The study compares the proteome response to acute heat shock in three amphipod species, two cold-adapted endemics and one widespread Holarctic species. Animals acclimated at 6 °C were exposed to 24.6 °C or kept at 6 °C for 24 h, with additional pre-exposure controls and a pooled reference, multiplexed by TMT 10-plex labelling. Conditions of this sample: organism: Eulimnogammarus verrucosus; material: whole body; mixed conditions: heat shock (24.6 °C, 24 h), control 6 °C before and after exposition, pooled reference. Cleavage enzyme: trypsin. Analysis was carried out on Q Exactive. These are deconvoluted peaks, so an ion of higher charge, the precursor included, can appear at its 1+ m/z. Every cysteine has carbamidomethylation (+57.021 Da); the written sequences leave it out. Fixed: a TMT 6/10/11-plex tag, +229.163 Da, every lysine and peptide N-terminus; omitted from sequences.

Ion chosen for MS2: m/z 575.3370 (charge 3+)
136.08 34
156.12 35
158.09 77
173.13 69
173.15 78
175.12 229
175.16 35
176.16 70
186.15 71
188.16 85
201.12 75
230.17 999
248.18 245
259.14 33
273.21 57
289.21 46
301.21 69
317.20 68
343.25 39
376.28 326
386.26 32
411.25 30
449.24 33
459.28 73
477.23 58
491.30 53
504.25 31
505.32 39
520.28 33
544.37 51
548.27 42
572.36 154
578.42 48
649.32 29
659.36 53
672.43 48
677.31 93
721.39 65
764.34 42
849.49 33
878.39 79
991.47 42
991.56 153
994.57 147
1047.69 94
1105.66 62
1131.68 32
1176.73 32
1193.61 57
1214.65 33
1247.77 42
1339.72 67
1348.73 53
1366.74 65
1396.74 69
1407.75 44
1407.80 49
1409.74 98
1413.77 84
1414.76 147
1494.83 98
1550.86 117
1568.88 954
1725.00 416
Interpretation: SCAESNLKK
Conf.: 0.99
Chemical formula: C65[13C]12H133N16[15N]3O22S; Error: -0.9 ppm; Intensity explained: 32%; Backbone bonds with an ion: 8 of 8; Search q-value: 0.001; Residues the ladder does not order: none
Explained peaks:
230.17 → tag ion
289.21 → a1+
317.20 → b1+
376.28 → y1+
449.24 → a2+
477.23 → b2+
520.28 → a3+
548.27 → b3+
649.32 → a4+
677.31 → b4+
764.34 → b5+
878.39 → b6+
991.47 → b7+
1047.69 → y5+
1176.73 → y6+
1247.77 → y7+
1348.73 → b8+
1407.80 → y8+